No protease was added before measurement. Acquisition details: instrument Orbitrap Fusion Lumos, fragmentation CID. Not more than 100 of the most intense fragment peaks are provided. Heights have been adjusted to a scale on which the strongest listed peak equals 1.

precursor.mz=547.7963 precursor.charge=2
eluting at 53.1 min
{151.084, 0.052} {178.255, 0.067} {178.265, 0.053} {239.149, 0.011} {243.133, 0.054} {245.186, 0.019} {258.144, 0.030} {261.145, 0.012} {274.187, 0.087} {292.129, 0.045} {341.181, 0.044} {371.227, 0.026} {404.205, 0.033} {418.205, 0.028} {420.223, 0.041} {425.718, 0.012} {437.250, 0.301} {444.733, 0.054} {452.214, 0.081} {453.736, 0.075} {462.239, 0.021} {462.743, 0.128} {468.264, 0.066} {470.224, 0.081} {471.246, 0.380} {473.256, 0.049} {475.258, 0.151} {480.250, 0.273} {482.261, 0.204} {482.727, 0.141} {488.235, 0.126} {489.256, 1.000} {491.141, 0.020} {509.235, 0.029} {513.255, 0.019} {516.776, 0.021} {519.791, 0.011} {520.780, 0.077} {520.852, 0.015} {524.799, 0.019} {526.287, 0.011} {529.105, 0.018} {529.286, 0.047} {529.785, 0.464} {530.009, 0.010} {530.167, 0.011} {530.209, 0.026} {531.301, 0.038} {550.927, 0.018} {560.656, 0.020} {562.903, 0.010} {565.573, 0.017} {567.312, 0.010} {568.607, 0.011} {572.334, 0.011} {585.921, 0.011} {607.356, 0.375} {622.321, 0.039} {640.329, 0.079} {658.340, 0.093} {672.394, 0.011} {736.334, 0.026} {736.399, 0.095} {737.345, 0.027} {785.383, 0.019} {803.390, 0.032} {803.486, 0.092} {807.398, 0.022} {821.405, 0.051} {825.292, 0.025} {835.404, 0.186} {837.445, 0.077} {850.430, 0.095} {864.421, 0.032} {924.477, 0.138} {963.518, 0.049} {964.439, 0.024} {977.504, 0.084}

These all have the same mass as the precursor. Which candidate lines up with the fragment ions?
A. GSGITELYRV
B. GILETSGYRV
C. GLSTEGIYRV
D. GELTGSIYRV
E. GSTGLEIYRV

Answer: C (GLSTEGIYRV). b and y ions matched to peaks: 6 for A, 8 for B, 13 for C, 6 for D and 6 for E.

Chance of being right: 99%
Peak labels: b3 258.144; y2 274.187; b4-H2O 341.181; y3-NH3 420.223; y3 437.250; y8-H2O^2 453.736; y8^2 462.743; b5-H2O 470.224; b9-H2O^2 480.250; b5 488.235; b9^2 489.256; y5 607.356; b7-H2O 640.329; b7 658.340; y6 736.399; b8-H2O 803.390; b8 821.405; y7 837.445; y8 924.477; b9 977.504